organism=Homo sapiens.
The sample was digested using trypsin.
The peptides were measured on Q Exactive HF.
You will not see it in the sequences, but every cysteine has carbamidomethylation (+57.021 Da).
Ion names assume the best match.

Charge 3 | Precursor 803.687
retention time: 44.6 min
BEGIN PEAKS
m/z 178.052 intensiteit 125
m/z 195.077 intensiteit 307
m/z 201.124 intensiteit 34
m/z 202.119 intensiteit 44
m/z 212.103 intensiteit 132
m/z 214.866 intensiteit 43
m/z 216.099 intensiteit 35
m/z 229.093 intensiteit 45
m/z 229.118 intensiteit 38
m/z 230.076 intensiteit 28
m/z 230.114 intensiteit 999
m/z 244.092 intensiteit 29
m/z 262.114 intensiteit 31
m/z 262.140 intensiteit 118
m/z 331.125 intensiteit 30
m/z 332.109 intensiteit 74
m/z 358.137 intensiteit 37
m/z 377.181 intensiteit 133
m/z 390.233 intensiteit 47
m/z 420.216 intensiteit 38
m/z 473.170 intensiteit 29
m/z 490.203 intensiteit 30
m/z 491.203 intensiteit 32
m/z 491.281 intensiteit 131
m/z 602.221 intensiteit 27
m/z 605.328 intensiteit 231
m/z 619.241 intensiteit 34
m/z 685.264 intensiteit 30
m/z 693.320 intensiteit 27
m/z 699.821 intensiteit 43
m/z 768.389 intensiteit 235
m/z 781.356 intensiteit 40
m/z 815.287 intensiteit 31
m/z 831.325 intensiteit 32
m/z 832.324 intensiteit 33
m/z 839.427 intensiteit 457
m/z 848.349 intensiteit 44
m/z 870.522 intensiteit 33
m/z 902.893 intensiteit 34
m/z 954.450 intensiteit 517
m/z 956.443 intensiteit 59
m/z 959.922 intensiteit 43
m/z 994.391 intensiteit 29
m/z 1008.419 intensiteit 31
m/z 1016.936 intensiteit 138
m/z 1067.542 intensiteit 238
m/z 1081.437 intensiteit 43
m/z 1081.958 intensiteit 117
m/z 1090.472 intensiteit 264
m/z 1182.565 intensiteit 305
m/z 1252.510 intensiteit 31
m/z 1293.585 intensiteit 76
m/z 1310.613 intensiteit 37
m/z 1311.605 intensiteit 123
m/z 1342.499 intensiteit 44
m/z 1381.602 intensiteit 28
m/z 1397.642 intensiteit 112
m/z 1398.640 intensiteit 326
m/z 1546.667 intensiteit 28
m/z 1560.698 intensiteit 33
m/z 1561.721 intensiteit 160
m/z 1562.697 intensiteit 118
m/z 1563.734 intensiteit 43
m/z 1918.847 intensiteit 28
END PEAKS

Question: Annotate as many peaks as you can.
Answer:
* 262.140 = y2 +DK
* 390.233 = y3 +K
* 491.281 = y4 +T
* 605.328 = y5 +N
* 768.389 = y6 +Y
* 839.427 = y7 +A
* 420.216 = y7^2
* 954.450 = y8 +D
* 1067.542 = y9 +L
* 1182.565 = y10 +D
* 1311.605 = y11 +Q(deam)
* 1398.640 = y12 +S
* 699.821 = y12^2
* 1561.721 = y13 +Y
* 781.356 = y13^2
* 902.893 = y15^2 +NE
* 1918.847 = y16 +N
* 959.922 = y16^2
* 1016.936 = y17^2 +N
* 1090.472 = y18^2 +F
* 230.114 = b2 +TQ
* 377.181 = b3 +F
* 848.349 = b7
* 1342.499 = b11
* 1293.585 = y11-H2O
* 1381.602 = y12-NH3
* 1008.419 = y17-NH3^2
* 1081.958 = y18-NH3^2
* 212.103 = b2-H2O
* 831.325 = b7-NH3
* 994.391 = b8-NH3
* 1081.437 = b9-NH3
* 202.119 = a2
* 201.124 = DL-CO internal
* 216.099 = NT internal
* 229.093 = NN internal
* 229.118 = DL internal
* 244.092 = NE internal
* 332.109 = SQ(deam)D internal
* 358.137 = NNE internal
* 490.203 = FNNN internal
* 832.324 = b7-NH3 isotope

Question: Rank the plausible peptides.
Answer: {"TQFNNNEYSQ(deam)DLDAYNTKDK": "95%"}

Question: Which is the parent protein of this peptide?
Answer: Apolipoprotein B-100 (APOB, P04114), residues 1985 to 2004.

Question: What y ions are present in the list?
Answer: y2, y3, y4, y5, y6, y7, y8, y9, y10, y11, y12, y13, y15, y16, y17 and y18.